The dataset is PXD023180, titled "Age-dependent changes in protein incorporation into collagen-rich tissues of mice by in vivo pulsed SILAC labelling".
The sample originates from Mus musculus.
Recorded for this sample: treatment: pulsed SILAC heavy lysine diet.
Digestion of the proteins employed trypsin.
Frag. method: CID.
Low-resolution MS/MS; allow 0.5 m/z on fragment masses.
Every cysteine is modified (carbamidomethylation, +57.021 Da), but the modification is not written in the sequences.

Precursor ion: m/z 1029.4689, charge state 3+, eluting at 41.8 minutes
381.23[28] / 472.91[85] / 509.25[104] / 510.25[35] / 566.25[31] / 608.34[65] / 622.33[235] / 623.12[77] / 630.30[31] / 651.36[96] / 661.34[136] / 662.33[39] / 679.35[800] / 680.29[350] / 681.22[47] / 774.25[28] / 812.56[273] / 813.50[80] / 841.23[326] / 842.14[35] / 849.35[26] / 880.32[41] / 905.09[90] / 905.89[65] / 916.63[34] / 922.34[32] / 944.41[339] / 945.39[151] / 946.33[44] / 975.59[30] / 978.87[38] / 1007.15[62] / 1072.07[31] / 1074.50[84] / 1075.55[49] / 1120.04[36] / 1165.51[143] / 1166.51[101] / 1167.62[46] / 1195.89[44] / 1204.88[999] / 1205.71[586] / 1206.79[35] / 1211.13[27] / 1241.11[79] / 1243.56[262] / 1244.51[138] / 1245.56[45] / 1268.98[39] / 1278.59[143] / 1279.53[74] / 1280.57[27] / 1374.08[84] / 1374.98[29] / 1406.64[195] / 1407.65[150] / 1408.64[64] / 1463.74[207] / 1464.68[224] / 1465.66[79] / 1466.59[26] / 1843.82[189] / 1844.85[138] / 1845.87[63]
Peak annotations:
472.91: y10++
608.34: b7+
622.33: y13++
630.30: y6+
651.36: a8+
661.34: b8-H2O+
662.33: b8-H2O+ isotope
679.35: b8+
680.29: b8+ isotope
774.25: y8+
812.56: y17++
841.23: y18++
849.35: b10+
905.09: y19++
922.34: b20++
944.41: y10+
945.39: y10+ isotope
1007.15: y21++
1072.07: b23++
1074.50: b12+
1075.55: b12+ isotope
1204.88: y25++
1243.56: y13+
1244.51: y13+ isotope
1278.59: b14+
1279.53: b14+ isotope
1374.08: y29++
1406.64: b15+
1407.65: b15+ isotope
1463.74: b16+
1464.68: b16+ isotope
1843.82: b20+
1844.85: b20+ isotope
Sequences that fit:
- GLP[Oxidation]GPP[Oxidation]GAP[Oxidation]GPQGFQGPPGEP[Oxidation]GEP[Oxidation]GGSGPM[Oxidation]GPR, very low
- GLP[Oxidation]GPP[Oxidation]GAP[Oxidation]GPQGFQGPPGEP[Oxidation]GEP[Oxidation]GGSGP[Oxidation]MGPR, very low
- GLP[Oxidation]GPP[Oxidation]GAP[Oxidation]GPQGFQGPPGEP[Oxidation]GEP[Oxidation]GGSGPMGP[Oxidation]R, very low
The site of the modification is ambiguous.
Precursor neutral mass: 3085.385 Da